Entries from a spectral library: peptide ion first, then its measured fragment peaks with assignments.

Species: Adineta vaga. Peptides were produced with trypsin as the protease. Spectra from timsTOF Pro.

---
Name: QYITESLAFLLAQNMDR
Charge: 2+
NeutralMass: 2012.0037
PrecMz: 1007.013
m_z: [2011.9928, 1994.9988, 734.3240, 847.4111, 1178.5959, 663.2894, 1107.5598, 960.4913, 817.4085, 799.3807, 888.4352, 5000.0000, 906.4590, 722.3383, 617.2936, 405.2157, 635.3074, 1291.6838, 704.3201, 535.2290, 292.1304, 1053.5304, 835.4180, 264.1326, 600.2653, 1608.8033, 506.2639, 1976.9871, 470.2248, 1035.5027, 444.2261, 1166.5983, 601.2950, 489.2392, 331.1404, 670.3549, 633.3665, 735.3004, 618.2736, 502.2495, 2016.0979, 507.2507, 706.3558, 777.3691, 1148.6051, 614.3367, 1300.6234, 689.3520, 687.3001, 688.3314, 1379.7035, 793.3643, 1378.7091, 783.3752, 842.9404, 646.2967, 807.4194, 778.4103, 313.1289, 633.3159, 474.2307, 3020.7332, 387.2012, 870.4030]
i: [999, 654, 572, 487, 362, 311, 308, 306, 214, 191, 185, 179, 162, 146, 146, 143, 139, 136, 133, 128, 125, 117, 114, 111, 97, 95, 85, 76, 76, 75, 75, 71, 68, 66, 65, 62, 60, 58, 56, 55, 52, 51, 51, 48, 47, 45, 44, 43, 43, 42, 42, 42, 41, 41, 41, 41, 40, 39, 38, 38, 37, 37, 37, 36]
label: [null, null, "y(6)", "y(7)", "y(10)", "y(5)", "y(9)", "y(8)", "b(7)-H2O", null, "b(8)-H2O", null, "b(8)", "b(6)", "b(5)-H2O", "b(3)", "b(5)", "y(11)", "b(6)-H2O", "y(4)", "b(2)", "b(9)", "b(7)", "a(2)", null, "y(14)", "b(4)", null, null, "b(9)-H2O", null, "b(10)", null, "b(4)-NH3", null, null, null, null, "b(5)-NH3", null, null, null, null, null, "b(10)-H2O", null, null, null, null, null, "y(12) M+1", null, "y(12)", null, null, null, null, null, null, null, null, null, "b(3)-H2O", null]
Chance of being right: 99%